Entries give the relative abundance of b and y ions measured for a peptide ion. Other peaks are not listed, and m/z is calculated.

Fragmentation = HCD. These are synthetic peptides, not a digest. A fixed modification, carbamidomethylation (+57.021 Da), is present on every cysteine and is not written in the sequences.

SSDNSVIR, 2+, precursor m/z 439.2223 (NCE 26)
175.0713/38.6 "b2"
175.1190/22.6 "y1"
288.2030/24.0 "y2"
290.0983/6.1 "b3"
352.1903/2.0 "y6²⁺"
387.2714/21.7 "y3"
395.7063/5.1 "y7²⁺"
404.1412/3.8 "b4"
474.3035/38.9 "y4"
491.1732/1.3 "b5"
588.3464/52.9 "y5"
703.3734/100.0 "y6"
790.4053/17.5 "y7"

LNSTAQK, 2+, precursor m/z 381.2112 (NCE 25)
147.1128/29.1 "y1"
228.1343/31.7 "b2"
275.1714/12.1 "y2"
315.1663/2.0 "b3"
346.2085/15.3 "y3"
447.2562/15.7 "y4"
534.2882/100.0 "y5"
648.3311/98.5 "y6"

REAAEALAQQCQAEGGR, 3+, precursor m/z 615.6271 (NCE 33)
175.1190/5.9 "y1"
232.1404/4.0 "y2"
279.1375/2.1 "b5²⁺"
286.1510/1.0 "b2"
289.1619/35.3 "y3"
309.1537/0.6 "y6²⁺"
314.6561/9.7 "b6²⁺"
357.1881/2.0 "b3"
371.1981/12.9 "b7²⁺"
389.1690/4.9 "y7²⁺"
406.7167/7.8 "b8²⁺"
418.2045/20.9 "y4"
428.2252/4.5 "b4"
453.1983/1.3 "y8²⁺"
470.7460/1.6 "b9²⁺"
489.2416/38.8 "y5"
517.2276/0.5 "y9²⁺"
534.7753/4.3 "b10²⁺"
552.7462/0.3 "y10²⁺"
557.2678/30.8 "b5"
614.7906/3.2 "b11²⁺"
617.3002/31.5 "y6"
628.3049/100.0 "b6"
741.3890/85.2 "b7"
777.3308/65.6 "y7"
812.4261/54.1 "b8"
905.3894/44.4 "y8"
940.4847/25.9 "b9"
1033.4480/18.7 "y9"
1068.5432/8.2 "b10"
1104.4851/11.0 "y10"
1228.5739/1.7 "b11"

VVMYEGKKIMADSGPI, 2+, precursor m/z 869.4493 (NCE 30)
132.1019/1.7 "y1"
199.1441/39.5 "b2"
229.1547/100.0 "y2"
286.1761/21.5 "y3"
330.1846/18.1 "b3"
373.2082/9.1 "y4"
488.2351/4.4 "y5"
493.2479/4.9 "b4"
559.2722/6.9 "y6"
622.2905/2.0 "b5"
623.3290/5.5 "y12²⁺"
683.3489/3.7 "b12²⁺"
690.3127/4.1 "y7"
704.8607/7.4 "y13²⁺"
770.3809/17.2 "y14²⁺"
803.3968/2.6 "y8"
803.9020/3.0 "b15²⁺"
819.9151/4.8 "y15²⁺"
931.4918/4.0 "y9"
935.5019/5.4 "b8"
1048.5859/4.2 "b9"
1116.6082/8.4 "y11"
1179.6265/5.7 "b10"
1245.6508/8.5 "y12"
1250.6636/5.7 "b11"
1365.6906/8.6 "b12"
1408.7141/7.8 "y13"
1452.7225/4.7 "b13"
1509.7440/8.3 "b14"

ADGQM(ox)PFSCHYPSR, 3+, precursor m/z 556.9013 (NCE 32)
175.1190/5.2 "y1"
187.0713/15.6 "b2"
244.0928/2.3 "b3"
262.1510/2.1 "y2"
330.1666/3.4 "y5²⁺"
359.2037/40.5 "y3"
372.1514/3.9 "b4"
410.1819/4.2 "y6²⁺"
453.6980/13.4 "y7²⁺"
519.1868/3.4 "b5"
522.2671/21.6 "y4"
527.2322/14.8 "y8²⁺"
575.7585/100.0 "y9²⁺"
649.2762/27.7 "y10²⁺"
659.3260/10.8 "y5"
713.3055/0.6 "y11²⁺"
741.8163/6.5 "y12²⁺"
799.3298/2.0 "y13²⁺"
819.3566/7.3 "y6"
906.3887/20.3 "y7"
1053.4570/7.2 "y8"
1150.5099/17.0 "y9"
1297.5453/0.7 "y10"

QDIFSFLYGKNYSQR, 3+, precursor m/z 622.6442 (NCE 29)
175.1190/5.5 "y1"
244.0928/20.2 "b2"
303.1775/2.4 "y2"
357.1768/8.0 "b3"
390.2096/10.1 "y3"
398.2090/6.3 "y6²⁺"
426.7198/15.6 "y7²⁺"
508.2514/34.5 "y8²⁺"
553.2729/12.2 "y4"
564.7935/27.1 "y9²⁺"
638.3276/35.4 "y10²⁺"
667.3158/30.6 "y5"
681.8437/100.0 "y11²⁺"
738.3457/1.3 "b6"
755.3779/87.9 "y12²⁺"
795.4108/6.3 "y6"
811.9199/25.4 "y13²⁺"
851.4298/1.0 "b7"
852.4323/34.9 "y7"
869.4334/14.9 "y14²⁺"
1015.4955/23.1 "y8"
1128.5796/5.6 "y9"
1275.6481/1.1 "y10"
1362.6801/1.9 "y11"

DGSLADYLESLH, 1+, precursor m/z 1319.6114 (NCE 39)
156.0768/100.0 "y1"
173.0557/5.7 "b2"
260.0877/35.0 "b3"
269.1608/16.6 "y2"
356.1928/13.1 "y3"
373.1718/10.0 "b4"
444.2089/8.4 "b5"
485.2354/5.1 "y4"
559.2358/10.3 "b6"
598.3195/2.8 "y5"
722.2991/2.9 "b7"

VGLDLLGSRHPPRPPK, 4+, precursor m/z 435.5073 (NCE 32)
147.1128/17.2 "y1"
157.0972/10.8 "b2"
171.1128/20.5 "y3²⁺"
244.1656/5.7 "y2"
341.2183/3.8 "y3"
346.2161/42.3 "y6²⁺"
376.8843/2.7 "y10³⁺"
452.2737/12.0 "y12³⁺"
490.6160/13.3 "y13³⁺"
528.3107/12.1 "y14³⁺"
536.3121/7.0 "y9²⁺"
547.3179/42.9 "y15³⁺"
564.8229/59.5 "y10²⁺"
594.3722/12.6 "y5"
621.3649/66.5 "y11²⁺"
677.9069/37.2 "y12²⁺"
691.4250/18.7 "y6"
735.4204/100.0 "y13²⁺"